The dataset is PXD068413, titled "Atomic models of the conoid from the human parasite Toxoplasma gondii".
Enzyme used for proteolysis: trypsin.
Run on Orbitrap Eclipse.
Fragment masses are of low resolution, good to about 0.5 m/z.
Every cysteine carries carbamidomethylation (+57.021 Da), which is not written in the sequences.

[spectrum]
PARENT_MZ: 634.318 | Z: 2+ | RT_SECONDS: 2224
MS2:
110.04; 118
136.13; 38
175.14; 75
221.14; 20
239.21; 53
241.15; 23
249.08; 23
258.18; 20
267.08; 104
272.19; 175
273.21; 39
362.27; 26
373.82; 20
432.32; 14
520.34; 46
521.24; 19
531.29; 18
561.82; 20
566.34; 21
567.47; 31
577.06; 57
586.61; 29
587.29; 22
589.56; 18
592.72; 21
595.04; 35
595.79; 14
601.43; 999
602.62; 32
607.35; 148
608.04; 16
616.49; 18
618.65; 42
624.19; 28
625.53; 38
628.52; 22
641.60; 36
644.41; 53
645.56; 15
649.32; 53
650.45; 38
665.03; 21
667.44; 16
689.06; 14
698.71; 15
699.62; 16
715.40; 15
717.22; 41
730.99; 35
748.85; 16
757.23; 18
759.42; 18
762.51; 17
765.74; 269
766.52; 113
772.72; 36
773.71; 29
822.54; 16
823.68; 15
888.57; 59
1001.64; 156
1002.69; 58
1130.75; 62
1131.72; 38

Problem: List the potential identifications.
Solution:
* HELEDLVQER (prob. 0.99)

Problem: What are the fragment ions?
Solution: y1 at 175.14; a2 at 239.21; b2-H2O at 249.08; b2 at 267.08; b3-H2O at 362.27; y3 at 432.32; b5-NH3 at 607.35; b5 at 624.19; prec-H2O 2+ at 625.53; y5 at 644.41; y5 13C at 645.56; y7 at 888.57; y8 at 1001.64; y8 13C at 1002.69; y9 at 1130.75; y9 13C at 1131.72

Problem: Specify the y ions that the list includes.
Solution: y1, y3, y5, y7, y8 and y9.

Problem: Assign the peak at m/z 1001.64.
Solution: The ion y8 gives the peak at m/z 1001.64; it corresponds to the last 8 residues (LEDLVQER), charge 1+.

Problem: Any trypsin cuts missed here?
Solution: No, none.

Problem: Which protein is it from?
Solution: Microtubule-binding protein (TGME49_249990, A0A125YQ73), residues 301 to 310.